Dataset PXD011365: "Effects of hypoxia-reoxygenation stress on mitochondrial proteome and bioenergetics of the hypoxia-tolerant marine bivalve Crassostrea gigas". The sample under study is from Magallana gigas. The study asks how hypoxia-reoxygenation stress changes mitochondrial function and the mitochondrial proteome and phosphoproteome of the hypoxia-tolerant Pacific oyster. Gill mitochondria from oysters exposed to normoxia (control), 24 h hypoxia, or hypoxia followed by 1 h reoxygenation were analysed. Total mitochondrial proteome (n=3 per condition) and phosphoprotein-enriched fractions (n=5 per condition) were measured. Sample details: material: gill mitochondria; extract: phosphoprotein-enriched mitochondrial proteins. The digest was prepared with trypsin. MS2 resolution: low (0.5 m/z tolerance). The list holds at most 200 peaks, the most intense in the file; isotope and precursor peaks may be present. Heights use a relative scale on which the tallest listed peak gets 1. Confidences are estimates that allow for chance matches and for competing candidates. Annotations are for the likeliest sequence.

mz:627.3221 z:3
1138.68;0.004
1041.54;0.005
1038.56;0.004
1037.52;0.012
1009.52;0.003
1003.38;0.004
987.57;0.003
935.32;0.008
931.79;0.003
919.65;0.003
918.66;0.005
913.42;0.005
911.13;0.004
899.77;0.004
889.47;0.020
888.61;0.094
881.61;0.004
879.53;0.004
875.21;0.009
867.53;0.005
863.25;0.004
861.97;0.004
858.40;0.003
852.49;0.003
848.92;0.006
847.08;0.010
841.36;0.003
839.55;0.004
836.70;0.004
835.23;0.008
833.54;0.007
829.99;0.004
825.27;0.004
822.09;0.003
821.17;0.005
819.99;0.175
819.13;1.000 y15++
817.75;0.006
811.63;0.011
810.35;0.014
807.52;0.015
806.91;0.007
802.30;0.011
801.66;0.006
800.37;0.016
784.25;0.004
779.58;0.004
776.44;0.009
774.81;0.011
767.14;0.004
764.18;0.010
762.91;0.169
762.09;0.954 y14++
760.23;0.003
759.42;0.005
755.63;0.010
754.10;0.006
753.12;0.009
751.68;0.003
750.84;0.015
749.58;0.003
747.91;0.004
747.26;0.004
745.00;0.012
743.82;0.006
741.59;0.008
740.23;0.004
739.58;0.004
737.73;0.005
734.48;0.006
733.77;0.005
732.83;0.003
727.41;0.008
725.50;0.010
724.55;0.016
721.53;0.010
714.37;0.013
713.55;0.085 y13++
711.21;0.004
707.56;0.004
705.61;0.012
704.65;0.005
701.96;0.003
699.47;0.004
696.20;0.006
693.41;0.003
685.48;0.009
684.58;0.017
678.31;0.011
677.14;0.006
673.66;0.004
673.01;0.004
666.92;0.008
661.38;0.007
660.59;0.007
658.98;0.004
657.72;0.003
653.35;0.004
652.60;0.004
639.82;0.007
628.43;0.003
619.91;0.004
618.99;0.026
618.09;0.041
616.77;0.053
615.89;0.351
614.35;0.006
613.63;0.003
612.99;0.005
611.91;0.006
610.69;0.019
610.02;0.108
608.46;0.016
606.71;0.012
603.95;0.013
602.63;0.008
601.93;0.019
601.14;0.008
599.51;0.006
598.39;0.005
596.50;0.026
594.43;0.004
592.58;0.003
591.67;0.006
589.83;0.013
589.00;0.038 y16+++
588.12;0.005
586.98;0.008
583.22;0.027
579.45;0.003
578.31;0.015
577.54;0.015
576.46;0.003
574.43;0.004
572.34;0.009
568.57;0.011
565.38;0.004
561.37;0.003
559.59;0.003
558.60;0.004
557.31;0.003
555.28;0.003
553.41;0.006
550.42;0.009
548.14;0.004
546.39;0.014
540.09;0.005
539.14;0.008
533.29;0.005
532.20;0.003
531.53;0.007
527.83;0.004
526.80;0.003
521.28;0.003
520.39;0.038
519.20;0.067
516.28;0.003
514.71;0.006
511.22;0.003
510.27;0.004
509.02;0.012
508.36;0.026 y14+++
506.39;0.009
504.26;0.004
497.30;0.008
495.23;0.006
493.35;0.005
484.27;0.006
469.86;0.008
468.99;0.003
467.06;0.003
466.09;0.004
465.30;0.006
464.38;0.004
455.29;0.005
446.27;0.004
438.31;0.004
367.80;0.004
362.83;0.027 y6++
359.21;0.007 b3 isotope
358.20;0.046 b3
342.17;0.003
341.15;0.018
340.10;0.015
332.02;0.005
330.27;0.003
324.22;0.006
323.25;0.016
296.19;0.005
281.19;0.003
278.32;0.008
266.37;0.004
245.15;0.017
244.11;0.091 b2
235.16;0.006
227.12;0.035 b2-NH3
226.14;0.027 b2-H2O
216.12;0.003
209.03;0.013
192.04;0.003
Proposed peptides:
#1 DQNPGITDLSDPNRPLK: secure
Modifications: none
Chemical formula: C79H130N24O29
Mass error: +0.5 ppm
Backbone bonds with an ion: 5 of 16
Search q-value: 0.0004
Observed mass: 1878.944 Da
Order not fixed by the main ion series: G5-D11, P12-K17